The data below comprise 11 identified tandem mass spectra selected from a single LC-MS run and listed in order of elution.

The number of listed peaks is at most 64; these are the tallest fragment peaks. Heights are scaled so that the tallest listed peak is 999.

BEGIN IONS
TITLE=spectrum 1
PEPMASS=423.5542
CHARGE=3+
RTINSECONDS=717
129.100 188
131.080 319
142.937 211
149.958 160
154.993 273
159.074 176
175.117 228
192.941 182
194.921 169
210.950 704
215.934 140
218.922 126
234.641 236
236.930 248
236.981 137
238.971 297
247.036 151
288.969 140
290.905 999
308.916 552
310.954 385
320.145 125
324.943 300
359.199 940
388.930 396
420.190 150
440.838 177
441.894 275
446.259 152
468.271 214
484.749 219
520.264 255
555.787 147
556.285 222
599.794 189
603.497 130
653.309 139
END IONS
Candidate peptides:
1) ASAALQGSDHRR | good, 90%
Calculated monoisotopic mass: 1267.6381 Da
What each peak is: {"131.080": "a2", "159.074": "b2", "175.117": "y1", "234.641": "y3 2+", "468.271": "y3", "484.749": "y8 2+", "520.264": "y9 2+", "555.787": "y10 2+", "653.309": "y5-NH3"}

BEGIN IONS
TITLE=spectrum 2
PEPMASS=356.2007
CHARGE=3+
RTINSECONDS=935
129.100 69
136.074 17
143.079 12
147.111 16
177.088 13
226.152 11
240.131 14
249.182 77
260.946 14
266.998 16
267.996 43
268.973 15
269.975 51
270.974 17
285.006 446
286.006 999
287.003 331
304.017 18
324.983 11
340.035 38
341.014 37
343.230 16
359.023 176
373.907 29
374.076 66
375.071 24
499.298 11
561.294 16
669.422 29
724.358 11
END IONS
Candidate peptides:
1) KLTYEERK | good, 90%
Calculated monoisotopic mass: 1065.5819 Da
What each peak is: {"136.074": "Y immonium", "147.111": "y1", "343.230": "b3", "561.294": "y4", "724.358": "y5"}

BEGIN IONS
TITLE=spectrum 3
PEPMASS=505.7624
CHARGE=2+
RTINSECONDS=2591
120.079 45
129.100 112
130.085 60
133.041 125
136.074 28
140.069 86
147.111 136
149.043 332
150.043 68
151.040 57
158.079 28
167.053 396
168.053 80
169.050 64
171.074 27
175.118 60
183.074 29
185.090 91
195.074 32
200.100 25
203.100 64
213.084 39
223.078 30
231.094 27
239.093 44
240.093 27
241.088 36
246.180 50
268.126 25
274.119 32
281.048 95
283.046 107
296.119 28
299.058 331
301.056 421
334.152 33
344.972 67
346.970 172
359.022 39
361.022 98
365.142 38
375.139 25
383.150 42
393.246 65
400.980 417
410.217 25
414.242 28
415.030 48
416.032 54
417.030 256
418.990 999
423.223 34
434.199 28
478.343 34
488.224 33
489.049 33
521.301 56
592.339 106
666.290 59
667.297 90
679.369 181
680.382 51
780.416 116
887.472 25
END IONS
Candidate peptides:
1) ETTSAQFVK | good, 90%
Calculated monoisotopic mass: 1009.5080 Da
What each peak is: {"120.079": "F immonium", "129.100": "y1-H2O", "130.085": "y1-NH3", "147.111": "y1", "203.100": "a2", "213.084": "b2-H2O", "231.094": "b2", "246.180": "y2", "393.246": "y3", "521.301": "y4", "592.339": "y5", "679.369": "y6", "780.416": "y7"}

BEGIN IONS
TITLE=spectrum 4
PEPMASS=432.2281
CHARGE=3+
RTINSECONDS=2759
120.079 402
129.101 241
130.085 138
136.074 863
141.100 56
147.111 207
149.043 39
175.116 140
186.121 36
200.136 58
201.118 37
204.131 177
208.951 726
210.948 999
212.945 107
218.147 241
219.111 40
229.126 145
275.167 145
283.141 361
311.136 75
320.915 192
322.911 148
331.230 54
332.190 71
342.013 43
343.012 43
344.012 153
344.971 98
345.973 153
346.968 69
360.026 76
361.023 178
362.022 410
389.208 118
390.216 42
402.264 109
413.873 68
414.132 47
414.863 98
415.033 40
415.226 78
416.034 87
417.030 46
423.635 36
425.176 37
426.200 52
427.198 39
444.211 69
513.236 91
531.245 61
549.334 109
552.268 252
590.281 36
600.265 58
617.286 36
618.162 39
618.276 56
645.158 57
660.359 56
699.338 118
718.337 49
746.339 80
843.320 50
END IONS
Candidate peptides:
1) ERTGSSQFAIAK | firm, 99%
Calculated monoisotopic mass: 1293.6677 Da
What each peak is: {"120.079": "F immonium", "129.101": "y1-H2O", "130.085": "y1-NH3", "147.111": "y1", "200.136": "y2-H2O", "201.118": "y2-NH3", "218.147": "y2", "275.167": "y5 2+", "331.230": "y3", "389.208": "y11 3+", "402.264": "y4", "426.200": "b4-H2O", "444.211": "b4", "513.236": "b5-H2O", "531.245": "b5", "549.334": "y5", "590.281": "a6", "600.265": "b6-H2O", "618.276": "b6", "660.359": "y6-NH3", "718.337": "a7", "746.339": "b7"}

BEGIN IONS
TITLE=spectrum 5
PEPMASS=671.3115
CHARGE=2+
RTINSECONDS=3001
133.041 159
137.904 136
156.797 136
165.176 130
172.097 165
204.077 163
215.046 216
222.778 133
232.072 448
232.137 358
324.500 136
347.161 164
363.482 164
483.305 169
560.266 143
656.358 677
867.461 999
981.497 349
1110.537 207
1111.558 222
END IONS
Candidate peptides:
1) AC[Carbamidomethyl]ENPNPVIDGR | good, 90%
Calculated monoisotopic mass: 1340.6143 Da
What each peak is: {"133.041": "C(cam) immonium", "204.077": "a2", "232.072": "b2", "232.137": "y2", "347.161": "y3", "656.358": "y6", "867.461": "y8", "981.497": "y9", "1110.537": "y10"}

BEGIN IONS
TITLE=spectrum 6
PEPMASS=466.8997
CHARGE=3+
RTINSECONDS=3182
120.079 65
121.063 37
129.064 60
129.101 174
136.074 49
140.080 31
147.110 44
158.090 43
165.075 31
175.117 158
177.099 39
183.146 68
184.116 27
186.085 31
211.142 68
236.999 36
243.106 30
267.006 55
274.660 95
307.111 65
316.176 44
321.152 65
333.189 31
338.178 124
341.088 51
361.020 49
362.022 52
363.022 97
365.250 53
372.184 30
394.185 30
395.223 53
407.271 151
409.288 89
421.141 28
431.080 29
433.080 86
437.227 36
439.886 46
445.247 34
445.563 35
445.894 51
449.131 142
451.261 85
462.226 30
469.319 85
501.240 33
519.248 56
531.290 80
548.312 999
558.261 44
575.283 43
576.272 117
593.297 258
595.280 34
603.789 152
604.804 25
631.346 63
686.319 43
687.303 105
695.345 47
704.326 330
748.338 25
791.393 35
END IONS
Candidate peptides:
1) KGFEGGQM[Oxidation]PLYR | firm, 99%
Calculated monoisotopic mass: 1397.6762 Da
What each peak is: {"120.079": "F immonium", "136.074": "Y immonium", "158.090": "y1-NH3", "175.117": "y1", "183.146": "PL-CO internal", "186.085": "GQ internal", "211.142": "PL internal", "243.106": "GGQ internal", "274.660": "y4 2+", "321.152": "y2-NH3", "333.189": "b3", "338.178": "y2", "445.563": "parent-CH4SO 3+", "445.894": "parent-CH4SO 3+ M+1", "451.261": "y3", "462.226": "b4", "501.240": "b5-H2O", "519.248": "b5", "531.290": "y4-NH3", "548.312": "y4", "558.261": "b6-H2O", "576.272": "b6", "631.346": "y5-CH4SO", "686.319": "b7-H2O", "687.303": "b7-NH3", "695.345": "y5", "704.326": "b7"}

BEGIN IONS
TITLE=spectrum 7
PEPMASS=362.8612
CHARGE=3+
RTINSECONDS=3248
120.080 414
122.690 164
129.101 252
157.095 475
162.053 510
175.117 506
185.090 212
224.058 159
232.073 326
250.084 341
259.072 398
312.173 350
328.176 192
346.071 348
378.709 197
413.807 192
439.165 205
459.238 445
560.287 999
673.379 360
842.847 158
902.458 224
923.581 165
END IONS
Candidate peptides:
1) SPAGTLTFHR | firm, 99%
Calculated monoisotopic mass: 1085.5618 Da
What each peak is: {"120.080": "F immonium", "157.095": "a2", "175.117": "y1", "185.090": "b2", "312.173": "y2", "378.709": "y6-H2O 2+", "459.238": "y3", "560.287": "y4", "673.379": "y5", "902.458": "y8"}

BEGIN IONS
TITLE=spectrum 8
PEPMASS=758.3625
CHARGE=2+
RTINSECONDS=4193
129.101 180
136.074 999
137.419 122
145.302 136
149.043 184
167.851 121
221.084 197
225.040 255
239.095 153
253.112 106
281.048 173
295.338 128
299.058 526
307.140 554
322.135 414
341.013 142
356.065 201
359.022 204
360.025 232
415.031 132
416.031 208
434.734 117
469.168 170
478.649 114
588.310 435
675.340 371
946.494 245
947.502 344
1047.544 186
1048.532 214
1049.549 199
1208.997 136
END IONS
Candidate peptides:
1) TGYM[Oxidation]TGTISPAIC[Carbamidomethyl]K | good, 90%
Calculated monoisotopic mass: 1514.7109 Da
What each peak is: {"129.101": "y1-H2O", "136.074": "Y immonium", "307.140": "y2", "322.135": "b3", "469.168": "b4", "588.310": "y5", "675.340": "y6", "946.494": "y9", "1047.544": "y10"}

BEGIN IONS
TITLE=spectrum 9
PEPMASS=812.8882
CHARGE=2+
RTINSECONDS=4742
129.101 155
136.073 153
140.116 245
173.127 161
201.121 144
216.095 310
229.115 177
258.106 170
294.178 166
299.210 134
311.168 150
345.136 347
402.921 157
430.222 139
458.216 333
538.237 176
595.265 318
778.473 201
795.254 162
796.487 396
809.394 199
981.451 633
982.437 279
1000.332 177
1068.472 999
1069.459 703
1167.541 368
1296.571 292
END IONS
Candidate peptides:
1) ISQEVSGDSLGEEFK | firm, 99%
Calculated monoisotopic mass: 1623.7628 Da
What each peak is: {"129.101": "y1-H2O", "173.127": "a2", "201.121": "b2", "216.095": "SQ internal", "229.115": "EV internal", "258.106": "QE internal", "294.178": "y2", "311.168": "b3-H2O", "345.136": "SQE internal", "430.222": "a4", "458.216": "b4", "809.394": "y7", "981.451": "y9", "1068.472": "y10", "1167.541": "y11", "1296.571": "y12"}

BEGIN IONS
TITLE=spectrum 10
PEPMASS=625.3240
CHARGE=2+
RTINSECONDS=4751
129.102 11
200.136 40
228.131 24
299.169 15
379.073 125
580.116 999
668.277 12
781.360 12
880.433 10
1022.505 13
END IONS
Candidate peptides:
1) NLAAVIYNDEK | good, 90%
Calculated monoisotopic mass: 1248.6350 Da
What each peak is: {"129.102": "y1-H2O", "200.136": "a2", "228.131": "b2", "299.169": "b3", "668.277": "y5", "781.360": "y6", "880.433": "y7", "1022.505": "y9"}

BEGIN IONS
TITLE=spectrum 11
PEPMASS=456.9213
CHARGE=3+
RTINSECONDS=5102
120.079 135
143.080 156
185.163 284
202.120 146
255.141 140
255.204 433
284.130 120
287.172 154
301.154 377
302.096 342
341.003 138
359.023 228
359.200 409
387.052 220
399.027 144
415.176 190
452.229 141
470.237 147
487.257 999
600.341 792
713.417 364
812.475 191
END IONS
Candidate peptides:
1) AADEGLVIIQSPR | good, 90%
Calculated monoisotopic mass: 1367.7409 Da
What each peak is: {"143.080": "b2", "255.141": "y2-NH3", "302.096": "DEG internal", "359.200": "y3", "415.176": "DEGL internal", "487.257": "y4", "600.341": "y5", "713.417": "y6"}

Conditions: The study identifies Nicotiana benthamiana proteins that bind RNA fragments or signal sequences involved in selective small-RNA accumulation. RNA baits were used to trap interacting proteins, which were then identified by LC-MS/MS. Conditions of this sample: organism: Nicotiana benthamiana. Digestion was done with trypsin. Instrument = Orbitrap Exploris 480; fragmentation = HCD.